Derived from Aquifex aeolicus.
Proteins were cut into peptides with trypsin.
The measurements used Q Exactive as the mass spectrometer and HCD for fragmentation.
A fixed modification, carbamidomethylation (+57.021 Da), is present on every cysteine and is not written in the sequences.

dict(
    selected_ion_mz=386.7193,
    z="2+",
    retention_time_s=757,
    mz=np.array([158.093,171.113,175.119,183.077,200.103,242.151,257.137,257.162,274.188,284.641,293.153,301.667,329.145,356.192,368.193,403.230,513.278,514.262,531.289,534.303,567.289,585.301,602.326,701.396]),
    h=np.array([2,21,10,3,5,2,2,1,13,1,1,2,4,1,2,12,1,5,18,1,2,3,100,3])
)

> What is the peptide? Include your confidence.
AVAQEVR
Posterior probability: 99%

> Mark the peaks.
* 158.093 = y1-NH3
* 171.113 = b2
* 175.119 = y1
* 200.103 = int(AQ)
* 242.151 = b3
* 257.162 = y2-NH3
* 274.188 = y2
* 293.153 = y5-NH3++
* 301.667 = y5++
* 329.145 = int(AQE)
* 403.230 = y3
* 513.278 = y4-H2O
* 514.262 = y4-NH3
* 531.289 = y4
* 585.301 = y5-NH3
* 602.326 = y5
* 701.396 = y6

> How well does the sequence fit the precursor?
The m/z should be 386.7192 in theory, so the error is +0.2 ppm.

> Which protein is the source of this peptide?
Glutamate synthase [NADPH] large chain (gltB, O67512), residues 1156 to 1162.

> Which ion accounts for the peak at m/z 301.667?
m/z 301.667 is labelled y5++, which refers to the last 5 residues (AQEVR), charge 2+.

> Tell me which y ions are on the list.
y1, y2, y3, y4, y5 and y6.